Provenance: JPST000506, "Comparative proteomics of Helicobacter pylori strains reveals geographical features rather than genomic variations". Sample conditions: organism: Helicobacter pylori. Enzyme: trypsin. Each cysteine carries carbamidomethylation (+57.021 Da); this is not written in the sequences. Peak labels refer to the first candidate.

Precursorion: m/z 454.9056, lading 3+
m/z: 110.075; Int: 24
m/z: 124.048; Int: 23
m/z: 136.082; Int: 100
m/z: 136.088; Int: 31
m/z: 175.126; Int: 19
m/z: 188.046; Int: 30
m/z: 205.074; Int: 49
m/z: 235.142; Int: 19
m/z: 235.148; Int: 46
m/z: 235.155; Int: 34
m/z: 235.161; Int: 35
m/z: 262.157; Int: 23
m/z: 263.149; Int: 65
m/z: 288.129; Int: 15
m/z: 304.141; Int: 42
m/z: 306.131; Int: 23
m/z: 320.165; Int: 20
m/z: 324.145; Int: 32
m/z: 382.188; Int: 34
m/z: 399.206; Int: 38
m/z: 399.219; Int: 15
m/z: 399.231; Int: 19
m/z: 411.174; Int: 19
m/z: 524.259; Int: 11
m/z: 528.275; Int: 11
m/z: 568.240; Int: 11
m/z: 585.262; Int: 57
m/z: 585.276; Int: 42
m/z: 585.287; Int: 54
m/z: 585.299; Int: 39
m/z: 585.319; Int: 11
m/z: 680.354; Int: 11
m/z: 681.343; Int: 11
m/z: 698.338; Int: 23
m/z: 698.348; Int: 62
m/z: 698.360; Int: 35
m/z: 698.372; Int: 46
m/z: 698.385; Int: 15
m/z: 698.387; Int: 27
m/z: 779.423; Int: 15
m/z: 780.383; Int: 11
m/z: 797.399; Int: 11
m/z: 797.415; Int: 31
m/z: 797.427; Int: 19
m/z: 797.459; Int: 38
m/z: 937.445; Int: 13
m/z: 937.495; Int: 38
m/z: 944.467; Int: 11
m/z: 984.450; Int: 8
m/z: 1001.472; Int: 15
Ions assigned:
399.206 y3
585.276 y5
698.360 y6
797.427 y7
399.219 y7²⁺
944.467 y8
382.188 y3-NH3
680.354 y6-H2O
681.343 y6-NH3
779.423 y7-H2O
984.450 y9-NH3
235.142 a2
Call: VYVGM(ox)VIGEHSR
How sure: 99%
Lower-ranked matches: none found
Mods: oxidation on M5
Molecular formula: C59H95N17O18S
Precursor mass error: +13.8 ppm
Share of listed intensity explained: 18%
Backbone bonds with an ion: 5 of 11
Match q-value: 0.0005
Protein match: Large ribosomal subunit assembly factor BipA (bipA, O25225)
Precursor neutral mass: 1361.695 Da